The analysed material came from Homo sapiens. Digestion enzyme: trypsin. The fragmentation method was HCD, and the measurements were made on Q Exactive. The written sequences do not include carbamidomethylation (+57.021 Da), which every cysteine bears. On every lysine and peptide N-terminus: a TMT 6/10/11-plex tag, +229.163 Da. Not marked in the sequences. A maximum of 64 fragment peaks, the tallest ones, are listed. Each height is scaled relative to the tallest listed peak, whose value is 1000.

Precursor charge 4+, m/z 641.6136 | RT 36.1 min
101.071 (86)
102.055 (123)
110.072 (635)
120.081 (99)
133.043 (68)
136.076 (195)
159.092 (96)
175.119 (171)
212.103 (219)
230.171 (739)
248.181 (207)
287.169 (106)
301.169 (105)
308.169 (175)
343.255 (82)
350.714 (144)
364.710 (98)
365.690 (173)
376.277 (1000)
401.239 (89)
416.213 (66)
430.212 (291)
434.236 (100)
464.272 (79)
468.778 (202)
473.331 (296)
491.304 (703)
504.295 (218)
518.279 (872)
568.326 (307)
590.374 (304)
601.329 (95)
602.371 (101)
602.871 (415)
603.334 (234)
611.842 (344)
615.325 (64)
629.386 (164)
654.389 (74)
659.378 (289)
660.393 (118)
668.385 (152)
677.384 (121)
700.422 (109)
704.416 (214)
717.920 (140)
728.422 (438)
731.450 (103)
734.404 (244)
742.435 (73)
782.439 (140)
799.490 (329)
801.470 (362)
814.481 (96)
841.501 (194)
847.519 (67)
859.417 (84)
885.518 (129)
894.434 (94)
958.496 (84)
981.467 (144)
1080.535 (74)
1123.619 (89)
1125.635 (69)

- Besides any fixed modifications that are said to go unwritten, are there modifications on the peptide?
  No modifications to list.

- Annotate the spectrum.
  376.277	y1
491.304	y2
590.374	y3
704.416	y4
801.470	y5
401.239	y5^2
629.386	b5
799.490	b7
468.778	b8^2
504.295	b9^2
568.326	b10^2
611.842	b11^2
668.385	b12^2
717.920	b13^2
782.439	b14^2
603.334	b11-NH3^2
659.378	b12-H2O^2
212.103	internal PN
101.071	imm. Q
102.055	imm. E
110.072	imm. H
230.171	tag ion

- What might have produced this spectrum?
    GSLAAVAHAQSLVEAQPNVDK (0.95)

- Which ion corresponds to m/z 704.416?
  For m/z 704.416, the assignment is y4: the last 4 residues (NVDK), charge 1+.

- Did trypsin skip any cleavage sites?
  No.

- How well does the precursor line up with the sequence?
  The error is +3.2 ppm relative to the theoretical m/z of 641.6116.